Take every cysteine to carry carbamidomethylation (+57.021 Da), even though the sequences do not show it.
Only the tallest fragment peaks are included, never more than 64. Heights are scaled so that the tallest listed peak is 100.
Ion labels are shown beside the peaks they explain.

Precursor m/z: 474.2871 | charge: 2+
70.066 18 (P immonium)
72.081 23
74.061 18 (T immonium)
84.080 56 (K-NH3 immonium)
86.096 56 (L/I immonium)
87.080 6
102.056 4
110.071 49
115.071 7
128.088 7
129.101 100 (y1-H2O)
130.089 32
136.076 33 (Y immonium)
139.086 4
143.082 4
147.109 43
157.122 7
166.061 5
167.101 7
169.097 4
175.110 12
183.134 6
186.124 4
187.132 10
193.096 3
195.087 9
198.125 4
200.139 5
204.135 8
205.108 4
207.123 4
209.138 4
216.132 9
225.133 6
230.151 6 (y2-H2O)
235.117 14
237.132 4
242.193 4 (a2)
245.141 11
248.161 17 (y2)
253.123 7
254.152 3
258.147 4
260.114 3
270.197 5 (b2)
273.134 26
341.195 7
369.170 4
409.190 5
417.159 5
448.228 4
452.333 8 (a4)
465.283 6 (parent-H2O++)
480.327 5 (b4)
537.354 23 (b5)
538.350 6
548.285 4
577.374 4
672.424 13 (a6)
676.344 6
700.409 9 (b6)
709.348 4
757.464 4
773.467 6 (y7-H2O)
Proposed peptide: RLPIGYTK
Conf.: probable
PTMs: none; Precursor error: -0.4 ppm; Explained intensity: 48%; Cleavages seen: 4 of 7; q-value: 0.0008; Precursor neutral mass: 946.560 Da; Order taken from the database: R1-L2, P3-I4, T7-K8

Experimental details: Species in the dataset: Streptococcus pneumoniae TIGR4 and Streptococcus pneumoniae D39. Sample details: strain: D39; genotype: wild type; material: cell lysate; extract: size-exclusion fractions 4-5, >10 kDa, SDS-PAGE band. Peptides were produced with trypsin as the protease. These spectra were measured on Q Exactive HF.